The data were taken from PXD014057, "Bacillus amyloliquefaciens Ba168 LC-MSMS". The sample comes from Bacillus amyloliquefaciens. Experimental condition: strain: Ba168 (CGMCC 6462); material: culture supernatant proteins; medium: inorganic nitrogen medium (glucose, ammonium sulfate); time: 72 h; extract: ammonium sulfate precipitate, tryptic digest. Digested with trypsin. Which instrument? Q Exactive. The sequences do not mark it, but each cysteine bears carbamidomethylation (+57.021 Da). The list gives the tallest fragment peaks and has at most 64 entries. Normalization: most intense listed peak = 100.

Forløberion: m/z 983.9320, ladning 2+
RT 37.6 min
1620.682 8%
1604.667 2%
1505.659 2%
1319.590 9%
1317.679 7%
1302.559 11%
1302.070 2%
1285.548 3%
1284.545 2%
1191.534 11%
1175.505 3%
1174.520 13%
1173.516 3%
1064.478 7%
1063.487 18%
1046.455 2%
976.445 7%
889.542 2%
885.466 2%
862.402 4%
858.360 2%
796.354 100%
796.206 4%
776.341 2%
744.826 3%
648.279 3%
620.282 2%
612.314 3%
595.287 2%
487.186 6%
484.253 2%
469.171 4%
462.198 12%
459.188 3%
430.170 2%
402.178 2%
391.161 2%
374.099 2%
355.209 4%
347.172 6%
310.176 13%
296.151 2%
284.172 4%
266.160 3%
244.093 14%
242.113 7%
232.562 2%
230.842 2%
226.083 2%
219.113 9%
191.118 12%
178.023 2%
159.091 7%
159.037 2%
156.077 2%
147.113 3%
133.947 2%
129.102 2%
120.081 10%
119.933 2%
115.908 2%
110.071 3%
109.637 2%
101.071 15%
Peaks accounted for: 147.11 (y1 +K); 284.17 (y2 +H); 355.21 (y3 +A); 484.25 (y4 +E); 612.31 (y5 +Q); 862.40 (y7 +SY); 976.45 (y8 +N); 1063.49 (y9 +S); 1191.53 (y10 +Q); 1319.59 (y11 +Q); 1505.66 (y12 +W); 1620.68 (y13 +D); 219.11 (b2 +AF); 347.17 (b3 +Q); 462.20 (b4 +D); 648.28 (b5 +W); 776.34 (b6 +Q); 129.10 (y1-H2O); 266.16 (y2-H2O); 595.29 (y5-NH3); 1046.46 (y9-NH3); 1173.52 (y10-H2O); 1174.52 (y10-NH3); 1302.56 (y11-NH3); 744.83 (y12-NH3++); 191.12 (a2); 620.28 (a5); 244.09 (int(QD)); 391.16 (int(FQD)); 430.17 (int(QDW)); 101.07 (immonium Q); 110.07 (immonium H); 120.08 (immonium F); 159.09 (immonium W)
Ranking:
1. AFQDWQQSNSYQEAHK	fairly high
Mods: none; Theoretical neutral mass: 1965.8606 Da; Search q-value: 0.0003; Protein: Heme-degrading oxygenase HmoB (hmoB, A0AAP3YEU2); Location: 124-139; Stretches of unproven order: A1-F2, S10-Y11